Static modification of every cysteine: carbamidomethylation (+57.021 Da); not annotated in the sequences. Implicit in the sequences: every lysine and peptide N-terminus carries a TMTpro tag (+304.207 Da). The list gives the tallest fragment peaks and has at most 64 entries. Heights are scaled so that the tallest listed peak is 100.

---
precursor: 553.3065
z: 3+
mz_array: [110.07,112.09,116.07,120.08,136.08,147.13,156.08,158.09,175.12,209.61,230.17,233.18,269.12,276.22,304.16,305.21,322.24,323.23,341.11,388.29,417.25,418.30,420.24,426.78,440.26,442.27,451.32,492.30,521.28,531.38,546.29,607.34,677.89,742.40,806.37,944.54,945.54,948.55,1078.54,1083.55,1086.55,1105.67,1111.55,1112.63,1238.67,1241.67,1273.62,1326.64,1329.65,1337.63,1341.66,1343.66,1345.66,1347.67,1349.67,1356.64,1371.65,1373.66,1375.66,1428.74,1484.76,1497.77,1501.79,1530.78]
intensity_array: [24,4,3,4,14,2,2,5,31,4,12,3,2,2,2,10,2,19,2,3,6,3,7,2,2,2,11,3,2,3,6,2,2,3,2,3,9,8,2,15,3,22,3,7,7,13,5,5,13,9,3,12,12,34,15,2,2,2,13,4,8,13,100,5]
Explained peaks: 112.09 -> immonium R-NH3, 158.09 -> y1-NH3, 175.12 -> y1, 304.16 -> y2, 305.21 -> cleaved tag, 417.25 -> y3, 420.24 -> b1, 426.78 -> b2 2+, 492.30 -> b3 2+, 546.29 -> y4, 677.89 -> b6 2+, 742.40 -> b7 2+, 806.37 -> y6, 1112.63 -> b4, 1238.67 -> y7, 1241.67 -> b5
Call: DKMEEIER
Confidence: 99%
Mods: only the fixed ones
Molecular formula: C58[13C]14H122N14[15N]4O23S
Calculated monoisotopic mass: 1656.9002 Da
Error: -1.5 ppm
Bonds covered: 7 of 7
Source protein: Structural maintenance of chromosomes protein (SMC3, A0A9F2WI87)
Neutral mass: 1656.898 Da
Order taken from the database: none

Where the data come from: The analysed material came from Python bivittatus. The sample: material: heart ventricle tissue; mixed: pooled feeding timepoints (TMT multiplex). The proteins were cleaved with trypsin. The mass spectrometer used for acquisition was Q Exactive HF-X. Peaks come from MaxQuant's processed lists, in which most multiply charged fragments are given as 1+.